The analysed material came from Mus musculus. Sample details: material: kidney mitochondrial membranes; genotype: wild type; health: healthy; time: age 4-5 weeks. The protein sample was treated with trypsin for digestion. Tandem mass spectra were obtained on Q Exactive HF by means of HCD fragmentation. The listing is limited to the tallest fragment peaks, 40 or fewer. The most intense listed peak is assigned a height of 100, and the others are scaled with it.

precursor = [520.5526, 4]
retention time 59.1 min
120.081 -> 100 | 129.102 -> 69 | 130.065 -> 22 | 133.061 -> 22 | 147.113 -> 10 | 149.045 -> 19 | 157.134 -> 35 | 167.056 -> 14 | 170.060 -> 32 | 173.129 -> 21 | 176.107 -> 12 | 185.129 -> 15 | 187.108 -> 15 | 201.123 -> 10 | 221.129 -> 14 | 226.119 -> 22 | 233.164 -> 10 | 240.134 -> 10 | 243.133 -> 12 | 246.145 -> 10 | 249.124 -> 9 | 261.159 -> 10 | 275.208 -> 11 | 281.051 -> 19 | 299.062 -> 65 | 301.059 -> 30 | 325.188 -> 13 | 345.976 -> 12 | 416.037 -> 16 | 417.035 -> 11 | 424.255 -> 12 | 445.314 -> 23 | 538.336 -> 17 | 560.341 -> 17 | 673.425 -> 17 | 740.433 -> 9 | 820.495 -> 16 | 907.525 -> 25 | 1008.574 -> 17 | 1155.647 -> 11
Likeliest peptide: ALKPQVSSIFTSFLDGLKK
Probability correct: 99%
Modified residues: none; Calculated monoisotopic mass: 2078.1776 Da; Intensity explained: 49%; Backbone bonds with an ion: 11 of 18; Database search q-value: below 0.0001; Protein match: Alkyldihydroxyacetonephosphate synthase, peroxisomal (Agps, Q8C0I1); Protein positions: 418-436; Specificity: one end was not made by the enzyme; Stretches of unproven order: A1-L2, K3-Q5, V6-I9, G16-L17
What each peak is: {"147.113": "y1+", "275.208": "y2+", "445.314": "y4+", "560.341": "y5+", "673.425": "y6+", "820.495": "y7+", "907.525": "y8+", "1008.574": "y9+", "1155.647": "y10+", "185.129": "b2+", "538.336": "b5+", "129.102": "y1-H2O+", "261.159": "b5-NH3++", "157.134": "a2+", "325.188": "internal PQV", "120.081": "imm F"}